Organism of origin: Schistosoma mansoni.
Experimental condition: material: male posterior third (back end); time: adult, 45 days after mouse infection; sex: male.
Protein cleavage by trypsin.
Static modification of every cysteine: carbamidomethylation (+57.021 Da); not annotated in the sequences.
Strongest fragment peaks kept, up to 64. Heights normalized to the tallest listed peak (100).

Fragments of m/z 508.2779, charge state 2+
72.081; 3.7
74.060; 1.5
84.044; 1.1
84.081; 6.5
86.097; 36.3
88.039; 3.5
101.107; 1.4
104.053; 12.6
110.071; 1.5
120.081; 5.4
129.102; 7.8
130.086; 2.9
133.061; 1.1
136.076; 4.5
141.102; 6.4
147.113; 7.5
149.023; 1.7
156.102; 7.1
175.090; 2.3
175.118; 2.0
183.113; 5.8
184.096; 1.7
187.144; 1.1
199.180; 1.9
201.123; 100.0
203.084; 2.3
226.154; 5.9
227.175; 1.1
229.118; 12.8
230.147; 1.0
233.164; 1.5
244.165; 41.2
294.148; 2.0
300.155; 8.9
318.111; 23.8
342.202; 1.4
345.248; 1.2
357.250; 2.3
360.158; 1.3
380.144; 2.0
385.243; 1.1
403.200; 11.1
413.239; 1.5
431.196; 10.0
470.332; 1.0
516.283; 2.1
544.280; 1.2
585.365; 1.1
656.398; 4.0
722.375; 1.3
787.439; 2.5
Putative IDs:
- DIMADLIPK, 99%
Modified residues: none
Chemical formula: C45H78N10O14S
Mass error: -0.7 ppm
Organism: Schistosoma mansoni
Precursor neutral mass: 1014.541 Da
What each peak is:
72.081; 3.7 unknown
74.060; 1.5 unknown
84.044; 1.1 unknown
84.081; 6.5 imm(K-NH3)
86.097; 36.3 imm(L/I)
88.039; 3.5 a1
101.107; 1.4 imm(K)
104.053; 12.6 imm(M)
110.071; 1.5 unknown
120.081; 5.4 unknown
129.102; 7.8 y1-H2O
130.086; 2.9 y1-NH3
133.061; 1.1 unknown
136.076; 4.5 unknown
141.102; 6.4 unknown
147.113; 7.5 y1
149.023; 1.7 unknown
156.102; 7.1 unknown
175.090; 2.3 int. MA-CO
175.118; 2.0 unknown
183.113; 5.8 unknown
184.096; 1.7 unknown
187.144; 1.1 unknown
199.180; 1.9 int. LI-CO
201.123; 100.0 a2
203.084; 2.3 int. MA
226.154; 5.9 y2-H2O
227.175; 1.1 int. LI
229.118; 12.8 b2
230.147; 1.0 unknown
233.164; 1.5 unknown
244.165; 41.2 y2
294.148; 2.0 unknown
300.155; 8.9 int. ADL
318.111; 23.8 int. MAD
342.202; 1.4 int. DLI
345.248; 1.2 unknown
357.250; 2.3 y3
360.158; 1.3 b3
380.144; 2.0 unknown
385.243; 1.1 unknown
403.200; 11.1 a4
413.239; 1.5 int. ADLI
431.196; 10.0 b4
470.332; 1.0 y4
516.283; 2.1 unknown
544.280; 1.2 unknown
585.365; 1.1 y5
656.398; 4.0 y6
722.375; 1.3 unknown
787.439; 2.5 y7